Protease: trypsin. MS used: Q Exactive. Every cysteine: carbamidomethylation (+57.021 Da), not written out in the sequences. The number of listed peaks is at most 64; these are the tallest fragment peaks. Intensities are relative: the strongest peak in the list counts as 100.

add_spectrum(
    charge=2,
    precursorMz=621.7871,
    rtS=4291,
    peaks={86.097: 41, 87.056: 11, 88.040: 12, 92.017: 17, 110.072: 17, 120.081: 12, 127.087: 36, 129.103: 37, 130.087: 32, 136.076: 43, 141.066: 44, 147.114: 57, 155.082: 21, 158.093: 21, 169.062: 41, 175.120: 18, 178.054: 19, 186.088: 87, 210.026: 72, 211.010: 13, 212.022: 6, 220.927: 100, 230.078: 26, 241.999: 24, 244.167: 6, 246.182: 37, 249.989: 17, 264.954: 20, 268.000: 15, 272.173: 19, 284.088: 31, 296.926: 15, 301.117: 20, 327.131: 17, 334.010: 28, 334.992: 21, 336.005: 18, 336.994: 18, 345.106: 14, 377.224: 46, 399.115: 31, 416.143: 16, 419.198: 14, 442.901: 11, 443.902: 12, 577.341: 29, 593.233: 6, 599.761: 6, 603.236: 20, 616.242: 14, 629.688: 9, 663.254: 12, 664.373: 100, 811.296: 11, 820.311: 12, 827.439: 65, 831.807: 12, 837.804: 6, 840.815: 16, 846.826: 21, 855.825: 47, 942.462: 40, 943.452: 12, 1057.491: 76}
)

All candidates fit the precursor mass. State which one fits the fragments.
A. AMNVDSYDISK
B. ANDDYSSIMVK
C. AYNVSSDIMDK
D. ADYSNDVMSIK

B, peptide ANDDYSSIMVK. Count of matched b and y ions: 1 for A, 11 for B, 1 for C and 2 for D.

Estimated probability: 99%
Assignments:
mz,ion
86.10,imm L/I
87.06,imm N
88.04,imm D
129.10,y1-H2O
130.09,y1-NH3
136.08,imm Y
147.11,y1
158.09,a2
169.06,b2-NH3
186.09,b2
230.08,internal ND
246.18,y2
284.09,b3-NH3
301.12,b3
345.11,internal NDD
377.22,y3
399.12,b4-NH3
416.14,b4
419.20,internal SSIM
577.34,y5
664.37,y6
827.44,y7
942.46,y8
1057.49,y9